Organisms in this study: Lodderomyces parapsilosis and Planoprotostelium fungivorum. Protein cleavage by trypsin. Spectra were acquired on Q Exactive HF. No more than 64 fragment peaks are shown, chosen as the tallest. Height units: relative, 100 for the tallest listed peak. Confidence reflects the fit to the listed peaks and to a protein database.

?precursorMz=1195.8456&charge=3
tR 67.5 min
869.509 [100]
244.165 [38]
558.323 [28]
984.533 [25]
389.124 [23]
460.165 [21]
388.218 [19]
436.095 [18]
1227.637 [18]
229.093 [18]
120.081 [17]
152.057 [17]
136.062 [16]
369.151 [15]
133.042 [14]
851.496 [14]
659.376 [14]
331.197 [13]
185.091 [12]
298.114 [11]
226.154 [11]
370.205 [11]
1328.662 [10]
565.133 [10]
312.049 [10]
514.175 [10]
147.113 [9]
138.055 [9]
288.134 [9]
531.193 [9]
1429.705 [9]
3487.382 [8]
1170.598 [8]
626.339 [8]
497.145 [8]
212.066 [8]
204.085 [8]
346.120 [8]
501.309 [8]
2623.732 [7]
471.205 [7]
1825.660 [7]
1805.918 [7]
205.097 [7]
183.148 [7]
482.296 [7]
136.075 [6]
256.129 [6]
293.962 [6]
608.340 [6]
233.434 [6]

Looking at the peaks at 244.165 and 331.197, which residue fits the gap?
They sit 87.032 apart, and that matches serine (S) (residue mass 87.032).

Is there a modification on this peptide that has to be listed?
Yes, it carries carbamidomethylation on C3, carbamidomethylation on C13 and carbamidomethylation on C14.

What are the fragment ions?
147.113 y1, 244.165 y2, 331.197 y3, 388.218 y4, 501.309 y5, 558.323 y6, 659.376 y7, 869.509 y9, 984.533 y10, 1170.598 y11, 1227.637 y12, 1328.662 y13, 1429.705 y14, 1805.918 y18, 229.093 b2, 389.124 b3, 460.165 b4, 531.193 b5, 226.154 y2-H2O, 370.205 y4-H2O, 851.496 y9-H2O, 212.066 b2-NH3, 514.175 b5-NH3, 185.091 int. SP, 205.097 int. GF, 346.120 int. NC[Carbamidomethyl]A, 436.095 int. C[Carbamidomethyl]C[Carbamidomethyl]D, 482.296 int. PLTGL, 120.081 imm. F, 133.042 imm. C(cam)

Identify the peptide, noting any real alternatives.
1. NNC[Carbamidomethyl]AAGQEGSQVC[Carbamidomethyl]C[Carbamidomethyl]DEGFTATTGWDPLTGLGSPK, probability 0.99

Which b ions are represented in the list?
b2, b3, b4 and b5.